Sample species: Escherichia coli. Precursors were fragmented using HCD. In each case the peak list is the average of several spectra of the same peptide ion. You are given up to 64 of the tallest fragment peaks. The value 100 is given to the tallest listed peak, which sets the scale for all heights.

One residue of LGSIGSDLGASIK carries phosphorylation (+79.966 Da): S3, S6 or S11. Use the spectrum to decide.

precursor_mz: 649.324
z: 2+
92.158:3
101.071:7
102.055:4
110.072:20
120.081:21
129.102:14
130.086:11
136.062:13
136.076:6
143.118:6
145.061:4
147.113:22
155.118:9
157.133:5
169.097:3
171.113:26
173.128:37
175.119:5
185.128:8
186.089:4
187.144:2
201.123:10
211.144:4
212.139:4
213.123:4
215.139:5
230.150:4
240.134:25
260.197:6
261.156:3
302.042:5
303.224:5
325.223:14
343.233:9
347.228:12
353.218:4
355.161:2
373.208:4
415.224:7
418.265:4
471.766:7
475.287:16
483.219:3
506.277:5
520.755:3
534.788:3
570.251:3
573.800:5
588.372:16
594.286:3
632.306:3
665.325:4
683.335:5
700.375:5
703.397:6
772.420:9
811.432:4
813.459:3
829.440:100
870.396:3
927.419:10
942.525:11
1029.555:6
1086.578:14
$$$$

The site is S6, that is, LGSIGS[Phospho]DLGASIK. Looking at y10++ at 520.755, y8 at 870.396 and y9 at 927.419, the match is with S6, not with S3. Compatible with y3 at 347.228, y5 at 475.287 and y6 at 588.372: S6. Not compatible: S11.

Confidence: 0.99
Annotation: y1-H2O = 129.102, y1-NH3 = 130.086, a2 = 143.118, int. GS = 145.061, y1 = 147.113, b2 = 171.113, int. SI-CO = 173.128, int. SI = 201.123, a3 = 230.150, b3-H2O = 240.134, y2 = 260.197, y3 = 347.228, b4-H2O = 353.218, y9-H3PO4++ = 415.224, y4 = 418.265, y10-H3PO4++ = 471.766, y5 = 475.287, y10++ = 520.755, y6 = 588.372, y7 = 703.397, y8-H3PO4 = 772.420, y9-H3PO4 = 829.440, y8 = 870.396, y9 = 927.419, y10-H3PO4 = 942.525, y11-H3PO4 = 1029.555, y12-H3PO4 = 1086.578